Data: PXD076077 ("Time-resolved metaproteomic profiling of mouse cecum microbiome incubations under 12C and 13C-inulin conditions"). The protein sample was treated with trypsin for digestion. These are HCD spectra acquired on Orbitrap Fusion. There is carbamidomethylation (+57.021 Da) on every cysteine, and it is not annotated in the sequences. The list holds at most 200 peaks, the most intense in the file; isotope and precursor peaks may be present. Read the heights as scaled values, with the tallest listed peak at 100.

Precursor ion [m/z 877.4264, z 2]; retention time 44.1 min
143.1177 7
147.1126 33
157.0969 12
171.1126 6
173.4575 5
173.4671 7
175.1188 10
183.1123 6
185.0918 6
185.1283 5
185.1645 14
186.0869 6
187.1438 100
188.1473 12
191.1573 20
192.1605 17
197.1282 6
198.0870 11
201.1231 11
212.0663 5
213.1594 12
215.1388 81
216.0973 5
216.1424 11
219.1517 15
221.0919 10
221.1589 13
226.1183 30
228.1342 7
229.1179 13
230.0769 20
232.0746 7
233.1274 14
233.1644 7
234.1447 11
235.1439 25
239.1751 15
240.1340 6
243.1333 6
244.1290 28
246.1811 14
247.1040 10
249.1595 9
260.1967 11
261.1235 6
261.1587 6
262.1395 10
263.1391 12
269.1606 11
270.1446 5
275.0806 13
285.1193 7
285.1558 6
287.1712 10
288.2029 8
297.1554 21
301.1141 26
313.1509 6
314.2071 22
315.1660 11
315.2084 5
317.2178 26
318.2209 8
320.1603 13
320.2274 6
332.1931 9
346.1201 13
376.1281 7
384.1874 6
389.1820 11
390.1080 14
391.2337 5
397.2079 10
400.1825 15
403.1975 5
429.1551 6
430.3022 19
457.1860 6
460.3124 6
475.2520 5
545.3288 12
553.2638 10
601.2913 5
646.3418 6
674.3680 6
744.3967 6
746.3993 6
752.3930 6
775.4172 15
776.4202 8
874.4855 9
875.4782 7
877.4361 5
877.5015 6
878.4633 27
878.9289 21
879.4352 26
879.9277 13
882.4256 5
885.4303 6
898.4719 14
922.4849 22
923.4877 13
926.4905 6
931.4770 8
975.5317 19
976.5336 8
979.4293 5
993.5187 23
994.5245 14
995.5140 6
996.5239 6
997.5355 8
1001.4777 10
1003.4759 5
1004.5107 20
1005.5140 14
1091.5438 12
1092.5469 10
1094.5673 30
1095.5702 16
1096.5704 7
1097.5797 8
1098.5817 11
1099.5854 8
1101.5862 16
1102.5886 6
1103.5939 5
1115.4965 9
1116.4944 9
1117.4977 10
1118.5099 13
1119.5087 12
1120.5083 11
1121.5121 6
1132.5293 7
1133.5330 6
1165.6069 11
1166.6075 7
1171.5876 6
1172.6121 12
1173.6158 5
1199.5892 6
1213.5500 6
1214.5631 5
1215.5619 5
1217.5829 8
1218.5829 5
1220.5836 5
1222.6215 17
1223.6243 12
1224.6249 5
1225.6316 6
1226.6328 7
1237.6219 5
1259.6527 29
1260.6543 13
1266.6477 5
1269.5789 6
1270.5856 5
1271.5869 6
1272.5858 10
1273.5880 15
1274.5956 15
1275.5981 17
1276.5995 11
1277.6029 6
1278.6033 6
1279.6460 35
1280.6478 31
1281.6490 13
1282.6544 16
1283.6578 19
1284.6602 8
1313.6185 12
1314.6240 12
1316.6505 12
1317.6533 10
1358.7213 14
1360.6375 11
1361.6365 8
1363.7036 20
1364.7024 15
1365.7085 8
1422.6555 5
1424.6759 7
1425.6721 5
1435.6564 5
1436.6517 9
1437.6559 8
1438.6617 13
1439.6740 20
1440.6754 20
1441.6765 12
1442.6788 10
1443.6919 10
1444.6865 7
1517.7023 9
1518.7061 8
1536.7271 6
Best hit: VGSACGGATAFTEDIAVK (confidence 0.99)
Elemental formula: C74H120N20O27S
Calculated mass: 1752.8352 Da
Precursor mass error: +1.7 ppm
Cleavages seen: 16 of 17
Peaks accounted for: y1 147.1126; b2 157.0969; int(GGA) 186.0869; int(GSA-H2O) 198.0870; int(GSA) 216.0973; b3-H2O 226.1183; b3 244.1290; y2 246.1811; int(CGG) 275.0806; a4 287.1712; b4-H2O 297.1554; b4 315.1660; y3 317.2178; y3 isotope 318.2209; int(TAF) 320.1603; int(ACGG) 346.1201; int(GSAC) 376.1281; y4 430.3022; b5-H2O 457.1860; y5 545.3288; y6 674.3680; y7 775.4172; y7 isotope 776.4202; y8 922.4849; y8 isotope 923.4877; b11 979.4293; y9 993.5187; y9 isotope 994.5245; y10 1094.5673; y10 isotope 1095.5702; y10 2nd isotope 1096.5704; y10 3rd isotope 1097.5797; y11 1165.6069; y11 isotope 1166.6075; y12 1222.6215; y12 isotope 1223.6243; y12 2nd isotope 1224.6249; y12 3rd isotope 1225.6316; y13 1279.6460; y13 isotope 1280.6478; y13 2nd isotope 1281.6490; y13 3rd isotope 1282.6544; y14-NH3 1422.6555; y14 1439.6740; y14 isotope 1440.6754; y14 2nd isotope 1441.6765; y14 3rd isotope 1442.6788